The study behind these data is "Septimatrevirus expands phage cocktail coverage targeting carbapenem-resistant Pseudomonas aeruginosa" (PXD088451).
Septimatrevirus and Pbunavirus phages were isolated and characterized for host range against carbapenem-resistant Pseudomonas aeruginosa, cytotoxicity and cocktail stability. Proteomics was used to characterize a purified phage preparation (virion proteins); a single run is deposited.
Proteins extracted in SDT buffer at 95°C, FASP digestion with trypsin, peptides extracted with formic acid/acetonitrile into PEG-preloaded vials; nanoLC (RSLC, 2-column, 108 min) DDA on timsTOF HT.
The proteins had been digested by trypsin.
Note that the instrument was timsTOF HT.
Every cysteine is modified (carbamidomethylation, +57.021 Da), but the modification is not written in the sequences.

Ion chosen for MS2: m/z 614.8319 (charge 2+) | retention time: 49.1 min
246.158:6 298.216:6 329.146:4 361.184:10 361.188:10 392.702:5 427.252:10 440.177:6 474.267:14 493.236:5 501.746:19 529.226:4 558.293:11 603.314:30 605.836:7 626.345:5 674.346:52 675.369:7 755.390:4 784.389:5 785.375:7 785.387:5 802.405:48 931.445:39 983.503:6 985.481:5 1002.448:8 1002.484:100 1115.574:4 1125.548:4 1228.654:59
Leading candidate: LLAEQAELDAR
Probability: 99%
Modifications: none
Chemical formula: C52H89N15O19
Calculated monoisotopic mass: 1227.6459 Da
Share of listed intensity explained: 90%
Measured neutral mass: 1227.649 Da
Stretches of unproven order: A10-R11
Assigned peaks: y2+ 246.16; b3+ 298.22; int(AEQ) 329.15; y3+ 361.18; y7-H2O++ 392.70; b4+ 427.25; y4+ 474.27; y9-NH3++ 493.24; y9++ 501.75; y10++ 558.29; y5+ 603.31; precursor-H2O++ 605.84; b6+ 626.35; y6+ 674.35; b7+ 755.39; y7-H2O+ 784.39; y7-NH3+ 785.38; y7+ 802.41; y8+ 931.45; b9+ 983.50; y9+ 1002.48; y10+ 1115.57; precursor+ 1228.65